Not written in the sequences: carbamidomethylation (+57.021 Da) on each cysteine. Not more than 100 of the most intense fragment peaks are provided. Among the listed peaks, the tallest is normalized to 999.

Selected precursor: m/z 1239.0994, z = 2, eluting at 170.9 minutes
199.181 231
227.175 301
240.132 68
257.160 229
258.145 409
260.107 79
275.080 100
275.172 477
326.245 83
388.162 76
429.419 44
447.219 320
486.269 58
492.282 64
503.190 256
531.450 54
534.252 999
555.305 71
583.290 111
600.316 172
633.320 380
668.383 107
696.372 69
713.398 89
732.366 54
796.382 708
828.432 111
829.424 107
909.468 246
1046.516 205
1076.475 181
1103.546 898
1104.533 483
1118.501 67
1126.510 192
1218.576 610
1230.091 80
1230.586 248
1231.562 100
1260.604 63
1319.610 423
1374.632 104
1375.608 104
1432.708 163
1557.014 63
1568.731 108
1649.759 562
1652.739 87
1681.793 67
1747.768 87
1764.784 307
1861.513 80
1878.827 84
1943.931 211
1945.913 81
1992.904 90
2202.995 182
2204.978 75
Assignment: LLVCNIDGCLTN[Deamidated]GHIYVSGDQK
How sure: high, 99%
PTMs: deamidation on N12
Elemental formula: C105H169N29O36S2
Share of listed intensity explained: 82%
Backbone bonds with an ion: 17 of 21
Precursor neutral mass: 2476.184 Da
Order not fixed by the main ion series: G8-C9, G19-D20, Q21-K22
Marked peaks: y2 at 275.172; y4 at 447.219; y5 at 534.252; y6 at 633.320; y7 at 796.382; y8 at 909.468; y9 at 1046.516; y10 at 1103.546; y11 at 1218.576; y12 at 1319.610; y13 at 1432.708; y15 at 1649.759; y16 at 1764.784; y19++ at 1076.475; b2 at 227.175; b3 at 326.245; b4 at 486.269; b5 at 600.316; b6 at 713.398; b7 at 828.432; b12 at 1374.632; b14 at 1568.731; b15 at 1681.793; b17 at 1943.931; b20 at 2202.995; y2-H2O at 257.160; y2-NH3 at 258.145; y16-NH3 at 1747.768; b5-NH3 at 583.290; b6-NH3 at 696.372; a2 at 199.181; parent-H2O++ at 1230.091; parent-NH3++ at 1230.586; VC internal at 260.107; CN internal at 275.080; CNI internal at 388.162; CNID internal at 503.190

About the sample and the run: Organism of origin: Homo sapiens. Conditions of this sample: material: peripheral blood mononuclear cell nuclear extract; treatment: none (nuclear proteome); extract: nuclear extract, FASP digest; method: label-free, SAX fractionation; fraction: SAX pH 6. Protease used: trypsin. Precursors were fragmented using HCD.